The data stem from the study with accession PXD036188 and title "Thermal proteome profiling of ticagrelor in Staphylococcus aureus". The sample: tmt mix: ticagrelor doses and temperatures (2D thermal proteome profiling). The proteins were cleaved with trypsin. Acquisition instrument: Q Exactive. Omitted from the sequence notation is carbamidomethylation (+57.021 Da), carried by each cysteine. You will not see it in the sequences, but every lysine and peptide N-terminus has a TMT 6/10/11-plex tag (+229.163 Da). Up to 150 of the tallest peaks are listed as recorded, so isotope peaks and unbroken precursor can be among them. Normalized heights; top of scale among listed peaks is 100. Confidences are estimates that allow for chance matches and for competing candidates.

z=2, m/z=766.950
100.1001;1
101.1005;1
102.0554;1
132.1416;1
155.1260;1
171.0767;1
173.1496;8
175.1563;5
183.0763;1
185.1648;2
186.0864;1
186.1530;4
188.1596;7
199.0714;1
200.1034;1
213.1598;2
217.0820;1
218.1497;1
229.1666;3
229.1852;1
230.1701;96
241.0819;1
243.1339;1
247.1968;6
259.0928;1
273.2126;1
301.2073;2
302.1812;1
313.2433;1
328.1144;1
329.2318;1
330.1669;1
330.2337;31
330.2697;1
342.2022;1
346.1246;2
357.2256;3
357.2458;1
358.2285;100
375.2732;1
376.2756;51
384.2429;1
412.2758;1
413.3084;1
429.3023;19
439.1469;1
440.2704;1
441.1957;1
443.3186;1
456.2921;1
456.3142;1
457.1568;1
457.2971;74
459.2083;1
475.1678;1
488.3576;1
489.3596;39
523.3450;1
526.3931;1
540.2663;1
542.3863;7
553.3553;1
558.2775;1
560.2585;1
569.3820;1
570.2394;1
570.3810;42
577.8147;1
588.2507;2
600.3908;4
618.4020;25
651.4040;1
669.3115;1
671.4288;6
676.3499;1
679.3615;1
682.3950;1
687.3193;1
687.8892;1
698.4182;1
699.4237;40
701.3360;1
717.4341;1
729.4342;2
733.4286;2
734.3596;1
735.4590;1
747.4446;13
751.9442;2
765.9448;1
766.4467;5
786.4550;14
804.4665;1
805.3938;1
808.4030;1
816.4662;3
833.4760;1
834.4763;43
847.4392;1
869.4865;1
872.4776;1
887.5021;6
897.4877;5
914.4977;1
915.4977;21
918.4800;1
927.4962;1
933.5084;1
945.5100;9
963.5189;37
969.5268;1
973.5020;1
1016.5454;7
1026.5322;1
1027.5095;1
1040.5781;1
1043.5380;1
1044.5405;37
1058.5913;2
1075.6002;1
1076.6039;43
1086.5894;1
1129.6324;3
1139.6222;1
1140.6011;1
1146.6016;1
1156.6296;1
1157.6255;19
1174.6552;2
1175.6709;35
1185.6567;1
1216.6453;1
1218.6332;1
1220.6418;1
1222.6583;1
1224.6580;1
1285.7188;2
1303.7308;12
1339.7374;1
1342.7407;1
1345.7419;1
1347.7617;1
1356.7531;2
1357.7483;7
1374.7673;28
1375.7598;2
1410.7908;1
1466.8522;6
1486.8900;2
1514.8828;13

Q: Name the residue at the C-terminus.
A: Lysine, symbol K.

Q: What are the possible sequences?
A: QVIESEELK
Confidence in the match: very strong

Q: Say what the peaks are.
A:
m/z 102.0554: immonium E
m/z 185.1648: internal VI-CO
m/z 199.0714: internal ES-H2O
m/z 213.1598: internal VI
m/z 217.0820: internal ES
m/z 230.1701: intact tag
m/z 241.0819: internal EE-H2O
m/z 243.1339: internal IE
m/z 259.0928: internal EE
m/z 328.1144: internal ESE-H2O
m/z 330.1669: internal IES
m/z 330.2337: a1
m/z 342.2022: internal VIE
m/z 346.1246: internal ESE
m/z 358.2285: b1
m/z 376.2756: y1
m/z 429.3023: a2
m/z 440.2704: b2-NH3
m/z 457.2971: b2
m/z 459.2083: internal IESE
m/z 475.1678: internal ESEE
m/z 489.3596: y2
m/z 542.3863: a3
m/z 553.3553: b3-NH3
m/z 570.3810: b3
m/z 600.3908: y3-H2O
m/z 618.4020: y3
m/z 671.4288: a4
m/z 682.3950: b4-NH3
m/z 699.4237: b4
m/z 729.4342: y4-H2O
m/z 747.4446: y4
m/z 786.4550: b5
m/z 816.4662: y5-H2O
m/z 834.4763: y5
m/z 887.5021: a6
m/z 897.4877: b6-H2O
m/z 915.4977: b6
m/z 945.5100: y6-H2O
m/z 963.5189: y6
m/z 1016.5454: a7
m/z 1026.5322: b7-H2O
m/z 1027.5095: b7-NH3
m/z 1044.5405: b7
m/z 1058.5913: y7-H2O
m/z 1076.6039: y7
m/z 1129.6324: a8
m/z 1139.6222: b8-H2O
m/z 1140.6011: b8-NH3
m/z 1157.6255: b8
m/z 1175.6709: y8

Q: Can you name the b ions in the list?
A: b1, b2, b3, b4, b5, b6, b7 and b8.

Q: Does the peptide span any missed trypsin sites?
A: No site was missed.